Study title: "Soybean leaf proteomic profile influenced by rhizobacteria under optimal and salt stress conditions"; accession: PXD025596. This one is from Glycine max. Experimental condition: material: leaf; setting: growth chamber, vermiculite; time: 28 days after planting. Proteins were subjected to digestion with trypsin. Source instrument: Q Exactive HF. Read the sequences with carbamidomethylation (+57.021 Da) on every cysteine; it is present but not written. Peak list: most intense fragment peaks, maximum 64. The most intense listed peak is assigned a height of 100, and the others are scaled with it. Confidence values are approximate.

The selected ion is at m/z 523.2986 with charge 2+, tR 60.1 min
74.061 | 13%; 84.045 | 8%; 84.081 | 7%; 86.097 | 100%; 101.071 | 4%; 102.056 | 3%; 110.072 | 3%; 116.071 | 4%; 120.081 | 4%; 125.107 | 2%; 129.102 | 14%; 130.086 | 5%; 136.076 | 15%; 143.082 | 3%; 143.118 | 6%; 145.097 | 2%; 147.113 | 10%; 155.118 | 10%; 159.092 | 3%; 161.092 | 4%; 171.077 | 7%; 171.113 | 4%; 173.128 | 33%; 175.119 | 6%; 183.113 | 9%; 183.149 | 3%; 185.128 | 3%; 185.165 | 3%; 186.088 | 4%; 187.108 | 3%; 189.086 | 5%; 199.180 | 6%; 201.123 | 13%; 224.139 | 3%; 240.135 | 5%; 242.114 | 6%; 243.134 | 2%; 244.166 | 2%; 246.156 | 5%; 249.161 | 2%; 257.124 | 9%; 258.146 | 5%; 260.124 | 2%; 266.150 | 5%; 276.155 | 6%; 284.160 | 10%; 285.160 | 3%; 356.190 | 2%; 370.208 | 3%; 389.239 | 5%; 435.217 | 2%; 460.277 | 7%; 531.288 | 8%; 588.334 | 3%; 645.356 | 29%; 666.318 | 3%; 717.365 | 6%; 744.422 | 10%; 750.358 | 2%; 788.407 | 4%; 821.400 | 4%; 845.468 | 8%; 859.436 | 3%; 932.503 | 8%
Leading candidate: LSTVGQALEK - 0.99
Mods: none | Mass error: +1.1 ppm | Matched intensity: 68% | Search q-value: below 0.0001 | Species: Glycine max
Annotation:
  74.061 imm T
  84.045 imm E-H2O
  84.081 imm K-NH3
  86.097 imm L/I
  101.071 imm Q
  102.056 imm E
  129.102 y1-H2O
  130.086 y1-NH3
  147.113 y1
  173.128 a2
  183.113 b2-H2O
  185.128 internal-AL
  186.088 internal-GQ
  201.123 b2
  243.134 internal-LE
  257.124 internal-GQA
  258.146 y2-H2O
  276.155 y2
  284.160 b3-H2O
  356.190 internal-VGQA
  370.208 internal-GQAL
  389.239 y3
  460.277 y4
  588.334 y5
  645.356 y6
  744.422 y7
  845.468 y8
  932.503 y9
Probably mixed in: STAAWGVEAR (2+), giving y1 175.119, b2 189.086, y2 246.156, b3 260.124, y5 531.288, y6 717.365, y7 788.407, y8 859.436